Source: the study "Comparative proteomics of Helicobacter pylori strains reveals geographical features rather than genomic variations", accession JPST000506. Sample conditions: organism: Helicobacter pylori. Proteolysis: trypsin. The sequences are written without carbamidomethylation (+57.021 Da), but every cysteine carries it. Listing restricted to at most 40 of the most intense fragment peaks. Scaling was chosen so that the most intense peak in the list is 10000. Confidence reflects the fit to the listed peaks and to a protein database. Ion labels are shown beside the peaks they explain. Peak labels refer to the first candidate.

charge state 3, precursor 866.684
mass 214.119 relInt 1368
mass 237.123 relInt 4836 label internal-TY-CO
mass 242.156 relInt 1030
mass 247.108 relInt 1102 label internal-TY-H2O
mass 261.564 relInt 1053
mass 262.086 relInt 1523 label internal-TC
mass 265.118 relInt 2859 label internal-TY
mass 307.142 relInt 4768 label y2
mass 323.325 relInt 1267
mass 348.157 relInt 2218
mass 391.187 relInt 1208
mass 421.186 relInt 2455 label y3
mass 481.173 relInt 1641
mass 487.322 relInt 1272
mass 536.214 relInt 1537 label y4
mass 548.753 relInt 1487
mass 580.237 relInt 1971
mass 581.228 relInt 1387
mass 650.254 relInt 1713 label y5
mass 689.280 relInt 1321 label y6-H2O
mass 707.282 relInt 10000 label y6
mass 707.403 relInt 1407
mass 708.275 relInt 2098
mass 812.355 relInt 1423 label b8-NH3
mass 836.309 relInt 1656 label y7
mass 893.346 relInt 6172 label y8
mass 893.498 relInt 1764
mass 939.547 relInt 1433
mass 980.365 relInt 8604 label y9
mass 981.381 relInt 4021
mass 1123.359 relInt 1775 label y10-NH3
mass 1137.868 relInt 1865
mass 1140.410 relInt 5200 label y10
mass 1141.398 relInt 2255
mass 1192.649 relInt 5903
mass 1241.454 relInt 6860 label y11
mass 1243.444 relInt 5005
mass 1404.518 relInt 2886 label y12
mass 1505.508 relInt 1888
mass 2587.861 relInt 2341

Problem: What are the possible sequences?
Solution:
#1 ENNGTVDVTYTYTCSGEGNDNCK [very high]

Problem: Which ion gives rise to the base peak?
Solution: At m/z 707.282: y6, corresponding to the last 6 residues (GNDNCK), charge 1+.

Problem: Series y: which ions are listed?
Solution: y2, y3, y4, y5, y6, y7, y8, y9, y10, y11 and y12.

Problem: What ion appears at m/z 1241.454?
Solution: m/z 1241.454 is labelled y11, which refers to the last 11 residues (TCSGEGNDNCK), charge 1+.

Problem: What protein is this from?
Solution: Adhesin-binding fucosylated histo-blood group antigen (babB, Q7WV77, Helicobacter pylori), residues 196 to 218.